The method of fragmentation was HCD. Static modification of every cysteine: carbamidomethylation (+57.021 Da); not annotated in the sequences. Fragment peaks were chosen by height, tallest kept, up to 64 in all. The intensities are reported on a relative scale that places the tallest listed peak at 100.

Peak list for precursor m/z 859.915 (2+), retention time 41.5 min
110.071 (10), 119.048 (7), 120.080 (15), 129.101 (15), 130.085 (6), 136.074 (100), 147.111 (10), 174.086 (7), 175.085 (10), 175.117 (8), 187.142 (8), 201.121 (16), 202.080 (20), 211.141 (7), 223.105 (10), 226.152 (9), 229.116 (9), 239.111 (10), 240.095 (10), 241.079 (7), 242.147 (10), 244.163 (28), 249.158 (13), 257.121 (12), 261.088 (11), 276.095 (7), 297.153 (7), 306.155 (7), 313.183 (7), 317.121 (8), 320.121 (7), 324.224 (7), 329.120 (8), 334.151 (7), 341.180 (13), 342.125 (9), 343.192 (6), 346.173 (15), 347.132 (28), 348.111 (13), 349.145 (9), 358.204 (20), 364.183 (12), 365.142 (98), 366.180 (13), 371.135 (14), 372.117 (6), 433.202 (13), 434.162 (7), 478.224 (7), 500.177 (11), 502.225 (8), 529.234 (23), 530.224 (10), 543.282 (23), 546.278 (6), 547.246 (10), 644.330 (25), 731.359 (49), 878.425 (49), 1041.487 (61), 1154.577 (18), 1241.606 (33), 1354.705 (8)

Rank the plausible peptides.
#1 NSYLSLYFSTGQNPK, near certain, 99%

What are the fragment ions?
120.080 F immonium; 129.101 y1-H2O; 130.085 y1-NH3; 136.074 Y immonium; 147.111 y1; 174.086 a2; 201.121 internal LS; 202.080 b2; 226.152 y2-H2O; 244.163 y2; 341.180 y3-NH3; 346.173 internal SYL-H2O; 347.132 b3-H2O; 348.111 b3-NH3; 358.204 y3; 364.183 internal SYL; 365.142 b3; 366.180 y7^2+; 478.224 b4; 543.282 y5; 547.246 b5-H2O; 644.330 y6; 731.359 y7; 878.425 y8; 1041.487 y9; 1154.577 y10; 1241.606 y11

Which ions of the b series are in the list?
b2, b3 and b4.